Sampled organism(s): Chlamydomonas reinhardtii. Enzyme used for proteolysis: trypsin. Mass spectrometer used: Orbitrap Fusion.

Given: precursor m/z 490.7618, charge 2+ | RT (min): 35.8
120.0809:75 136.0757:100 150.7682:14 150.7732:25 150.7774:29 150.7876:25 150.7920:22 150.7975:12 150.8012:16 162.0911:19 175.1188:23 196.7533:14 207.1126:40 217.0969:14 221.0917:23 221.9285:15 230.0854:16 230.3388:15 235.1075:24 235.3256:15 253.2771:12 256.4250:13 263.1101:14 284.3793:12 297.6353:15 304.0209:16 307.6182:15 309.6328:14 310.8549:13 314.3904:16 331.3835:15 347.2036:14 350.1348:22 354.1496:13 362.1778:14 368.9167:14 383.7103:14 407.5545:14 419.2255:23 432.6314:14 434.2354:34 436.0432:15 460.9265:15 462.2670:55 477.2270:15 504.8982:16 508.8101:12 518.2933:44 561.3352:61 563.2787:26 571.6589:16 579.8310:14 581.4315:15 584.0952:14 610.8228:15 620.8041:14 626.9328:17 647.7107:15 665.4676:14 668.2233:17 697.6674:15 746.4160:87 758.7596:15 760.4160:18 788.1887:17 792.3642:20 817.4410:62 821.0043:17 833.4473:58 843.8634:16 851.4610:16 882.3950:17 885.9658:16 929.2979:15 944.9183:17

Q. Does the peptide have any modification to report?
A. No.

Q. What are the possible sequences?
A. FSGQVSTVR, secure, 99%

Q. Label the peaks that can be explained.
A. {"746.4160": "y7", "120.0809": "imm F", "561.3352": "y5", "833.4473": "y8", "462.2670": "y4", "207.1126": "a2", "235.1075": "b2", "175.1188": "y1", "217.0969": "b2-H2O"}

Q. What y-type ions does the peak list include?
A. y1, y4, y5, y7 and y8.

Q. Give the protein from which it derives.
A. 4-hydroxy-4-methyl-2-oxoglutarate aldolase (CHLRE_13g578150v5, A0A2K3D0A3), residues 54 to 62.